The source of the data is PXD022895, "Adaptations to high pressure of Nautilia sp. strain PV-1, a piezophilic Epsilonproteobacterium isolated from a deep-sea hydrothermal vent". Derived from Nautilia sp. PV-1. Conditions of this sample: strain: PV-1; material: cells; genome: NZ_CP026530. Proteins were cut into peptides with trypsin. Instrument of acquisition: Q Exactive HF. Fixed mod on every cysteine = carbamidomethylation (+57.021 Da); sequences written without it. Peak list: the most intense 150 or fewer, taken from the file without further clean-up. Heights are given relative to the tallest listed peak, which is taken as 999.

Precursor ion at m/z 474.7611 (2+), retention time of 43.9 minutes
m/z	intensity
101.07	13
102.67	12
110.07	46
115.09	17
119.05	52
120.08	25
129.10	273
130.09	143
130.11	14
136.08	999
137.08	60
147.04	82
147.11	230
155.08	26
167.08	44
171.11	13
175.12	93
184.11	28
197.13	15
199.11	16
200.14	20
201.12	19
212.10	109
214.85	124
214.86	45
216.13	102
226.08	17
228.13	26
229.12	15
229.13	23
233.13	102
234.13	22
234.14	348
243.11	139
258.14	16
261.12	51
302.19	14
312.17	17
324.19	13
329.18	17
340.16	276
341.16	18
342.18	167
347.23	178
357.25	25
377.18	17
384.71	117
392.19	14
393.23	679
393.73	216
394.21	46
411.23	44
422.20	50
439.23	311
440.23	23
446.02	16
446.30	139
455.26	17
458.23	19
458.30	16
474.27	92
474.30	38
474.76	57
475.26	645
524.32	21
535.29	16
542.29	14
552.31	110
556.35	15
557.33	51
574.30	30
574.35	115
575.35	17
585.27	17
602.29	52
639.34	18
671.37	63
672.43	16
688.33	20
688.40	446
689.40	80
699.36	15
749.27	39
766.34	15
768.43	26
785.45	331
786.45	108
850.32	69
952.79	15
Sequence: YPNQVISK - secure, 99%
Modifications: none
Monoisotopic mass: 947.5076 Da
Error: +0.0 ppm
Matched intensity: 76%
Backbone bonds with an ion: 7 of 7
Source protein: Two-component regulator (NAMH_0204, B9L7M0)
Assigned peaks: [(136.08, "immonium Y"), (393.23, "y7(2+)"), (688.40, "y6"), (234.14, "y2"), (785.45, "y7"), (439.23, "int. PNQV"), (340.16, "int. PNQ"), (129.10, "y1-H2O"), (147.11, "y1"), (393.73, "y7(2+) 13C"), (347.23, "y3"), (342.18, "int. NQV"), (130.09, "y1-NH3"), (243.11, "int. NQ"), (446.30, "y4"), (384.71, "y7-NH3(2+)"), (574.35, "y5"), (552.31, "int. PNQVI"), (212.10, "int. PN"), (786.45, "y7 13C"), (216.13, "y2-H2O"), (233.13, "a2"), (689.40, "y6 13C"), (671.37, "y6-NH3"), (137.08, "immonium Y 13C"), (474.76, "precursor(2+)"), (602.29, "b5"), (557.33, "y5-NH3"), (261.12, "b2"), (184.11, "int. PN-CO"), (768.43, "y7-NH3"), (228.13, "int. QV"), (440.23, "int. PNQV 13C"), (234.13, "a2 13C"), (200.14, "int. QV-CO"), (201.12, "int. IS"), (341.16, "int. PNQ 13C"), (639.34, "int. PNQVIS"), (585.27, "b5-NH3"), (575.35, "y5 13C"), (455.26, "int. NQVI"), (556.35, "y5-H2O"), (130.11, "y1-H2O 13C"), (101.07, "immonium Q")]